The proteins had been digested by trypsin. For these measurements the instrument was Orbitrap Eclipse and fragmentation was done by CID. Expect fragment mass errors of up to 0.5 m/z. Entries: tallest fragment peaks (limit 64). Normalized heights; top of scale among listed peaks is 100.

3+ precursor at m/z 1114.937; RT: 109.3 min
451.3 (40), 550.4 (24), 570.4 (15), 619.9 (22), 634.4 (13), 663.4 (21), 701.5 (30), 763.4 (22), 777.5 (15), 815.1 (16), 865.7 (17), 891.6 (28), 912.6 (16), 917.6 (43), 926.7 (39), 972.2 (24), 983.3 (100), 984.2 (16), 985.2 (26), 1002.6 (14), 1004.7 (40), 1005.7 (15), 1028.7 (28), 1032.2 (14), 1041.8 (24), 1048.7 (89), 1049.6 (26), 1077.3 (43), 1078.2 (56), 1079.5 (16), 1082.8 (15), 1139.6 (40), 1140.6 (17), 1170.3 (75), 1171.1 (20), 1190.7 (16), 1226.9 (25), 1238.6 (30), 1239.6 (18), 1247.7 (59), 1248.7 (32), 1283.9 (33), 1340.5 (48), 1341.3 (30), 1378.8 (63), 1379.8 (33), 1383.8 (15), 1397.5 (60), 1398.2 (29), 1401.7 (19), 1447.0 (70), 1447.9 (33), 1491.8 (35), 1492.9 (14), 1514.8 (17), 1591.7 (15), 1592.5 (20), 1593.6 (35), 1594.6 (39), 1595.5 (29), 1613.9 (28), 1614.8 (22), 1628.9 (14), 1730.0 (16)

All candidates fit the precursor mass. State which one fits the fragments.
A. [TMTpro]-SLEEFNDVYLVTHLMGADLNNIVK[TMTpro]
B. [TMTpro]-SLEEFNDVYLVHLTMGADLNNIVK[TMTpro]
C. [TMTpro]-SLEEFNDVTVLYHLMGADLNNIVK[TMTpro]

The peptide is [TMTpro]-SLEEFNDVYLVTHLMGADLNNIVK[TMTpro] (A). Compare the matched b and y ions: 31 for A, 28 for B and 27 for C.

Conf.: confident
Interpreted peaks: {"451.3": "y(1)", "550.4": "y(2)", "663.4": "y(3)", "777.5": "y(4)", "891.6": "y(5)", "1004.7": "y(6)", "1190.7": "y(8)", "1247.7": "y(9)", "1378.8": "y(10)", "1491.8": "y(11)", "1628.9": "y(12)", "815.1": "y(12)++", "1730.0": "y(13)", "865.7": "y(13)++", "634.4": "b(3)", "763.4": "b(4)", "1139.6": "b(7)", "570.4": "b(7)++", "1238.6": "b(8)", "619.9": "b(8)++", "1401.7": "b(9)", "701.5": "b(9)++", "1514.8": "b(10)", "1613.9": "b(11)", "926.7": "b(13)++", "983.3": "b(14)++", "1048.7": "b(15)++", "1077.3": "b(16)++", "1170.3": "b(18)++", "1226.9": "b(19)++", "1283.9": "b(20)++", "1340.5": "b(21)++", "1397.5": "b(22)++", "1447.0": "b(23)++", "1383.8": "b(9)-H2O", "917.6": "b(13)-H2O++", "1005.7": "y(6) iso1", "1140.6": "b(7) iso1", "1239.6": "b(8) iso1", "1248.7": "y(9) iso1", "1379.8": "y(10) iso1", "1492.9": "y(11) iso1", "1614.8": "b(11) iso1"}